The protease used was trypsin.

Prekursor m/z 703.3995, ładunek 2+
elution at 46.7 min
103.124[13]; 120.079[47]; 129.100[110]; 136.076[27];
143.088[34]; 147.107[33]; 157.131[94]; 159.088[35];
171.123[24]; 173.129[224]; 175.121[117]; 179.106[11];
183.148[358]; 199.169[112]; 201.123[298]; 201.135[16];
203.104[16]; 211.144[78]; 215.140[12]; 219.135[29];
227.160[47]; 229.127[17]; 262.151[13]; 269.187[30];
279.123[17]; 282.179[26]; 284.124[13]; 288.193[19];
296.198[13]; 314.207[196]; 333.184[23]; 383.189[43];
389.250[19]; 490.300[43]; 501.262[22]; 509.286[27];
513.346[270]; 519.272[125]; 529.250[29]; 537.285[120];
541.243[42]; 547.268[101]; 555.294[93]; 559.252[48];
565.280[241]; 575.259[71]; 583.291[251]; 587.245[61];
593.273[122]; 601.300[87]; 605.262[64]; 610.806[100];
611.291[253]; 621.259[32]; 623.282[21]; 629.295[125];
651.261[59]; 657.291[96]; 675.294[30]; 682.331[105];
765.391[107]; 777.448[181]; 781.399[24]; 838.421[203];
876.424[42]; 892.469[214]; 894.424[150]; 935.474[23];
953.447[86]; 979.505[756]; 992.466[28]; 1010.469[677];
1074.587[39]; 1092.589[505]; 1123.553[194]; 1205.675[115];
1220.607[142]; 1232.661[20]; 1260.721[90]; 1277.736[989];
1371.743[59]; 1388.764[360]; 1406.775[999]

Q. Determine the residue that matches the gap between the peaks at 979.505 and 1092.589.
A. The observed gap, 113.084, agrees with the residue mass of leucine or isoleucine (L/I), 113.084.

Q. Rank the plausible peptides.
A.
1. SLIISDSSLTTLR [99%]

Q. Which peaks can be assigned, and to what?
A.
| m/z | ion |
|---|---|
| 175.121 | y_1 |
| 389.250 | y_3 |
| 490.300 | y_4 |
| 777.448 | y_7 |
| 892.469 | y_8 |
| 979.505 | y_9 |
| 1092.589 | y_10 |
| 1205.675 | y_11 |
| 201.123 | b_2 |
| 314.207 | b_3 |
| 1074.587 | y_10-H2O |
| 296.198 | b_3-H2O |
| 173.129 | a_2 |

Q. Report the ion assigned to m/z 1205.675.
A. m/z 1205.675 is due to y_11, that is, the last 11 residues (IISDSSLTTLR), charge 1+.

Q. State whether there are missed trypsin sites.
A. None present.

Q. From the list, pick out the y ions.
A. y1, y3, y4, y7, y8, y9, y10 and y11.